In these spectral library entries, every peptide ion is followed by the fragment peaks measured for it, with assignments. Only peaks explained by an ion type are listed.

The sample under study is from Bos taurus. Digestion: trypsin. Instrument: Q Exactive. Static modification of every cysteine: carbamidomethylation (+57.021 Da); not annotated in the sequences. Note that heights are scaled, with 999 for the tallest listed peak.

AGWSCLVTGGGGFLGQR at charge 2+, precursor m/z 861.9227
<peaks>
1722.841 : 999 p
1048.556 : 242 y(11)
949.486 : 783 y(10)
848.433 : 387 y(9)
791.405 : 83 y(8)
402.176 : 40 b(4)
361.154 : 61 SCL internal
360.199 : 70 y(3)
315.147 : 60 b(3)
274.120 : 54 WS internal
244.107 : 38 GW internal
175.119 : 103 y(1)
171.113 : 50 LG internal
159.092 : 199 imm. W
120.081 : 71 imm. F
</peaks>
Confidence: almost certain, 99%